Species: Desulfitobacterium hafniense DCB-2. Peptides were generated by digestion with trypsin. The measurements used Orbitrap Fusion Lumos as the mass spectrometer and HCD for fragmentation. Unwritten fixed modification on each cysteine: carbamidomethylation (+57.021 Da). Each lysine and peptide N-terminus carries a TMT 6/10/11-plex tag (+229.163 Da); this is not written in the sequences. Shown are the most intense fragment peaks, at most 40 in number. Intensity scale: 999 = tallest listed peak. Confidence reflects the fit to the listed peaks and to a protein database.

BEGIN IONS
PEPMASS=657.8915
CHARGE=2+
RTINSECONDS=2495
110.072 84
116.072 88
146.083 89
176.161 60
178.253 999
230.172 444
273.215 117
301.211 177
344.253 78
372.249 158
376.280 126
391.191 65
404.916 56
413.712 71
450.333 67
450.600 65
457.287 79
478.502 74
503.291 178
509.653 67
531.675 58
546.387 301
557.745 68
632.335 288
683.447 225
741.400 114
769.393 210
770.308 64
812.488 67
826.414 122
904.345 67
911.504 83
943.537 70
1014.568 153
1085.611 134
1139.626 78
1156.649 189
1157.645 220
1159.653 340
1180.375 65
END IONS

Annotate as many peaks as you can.
376.280 = y1 | 546.387 = y3 | 683.447 = y4 | 812.488 = y5 | 943.537 = y6 | 1014.568 = y7 | 301.211 = b1 | 372.249 = b2 | 503.291 = b3 | 632.335 = b4 | 769.393 = b5 | 826.414 = b6 | 413.712 = b6++ | 273.215 = a1 | 344.253 = a2 | 741.400 = a5 | 110.072 = immonium H | 230.172 = cleaved tag

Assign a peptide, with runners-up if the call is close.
{"AAMEHGLK": "firm"}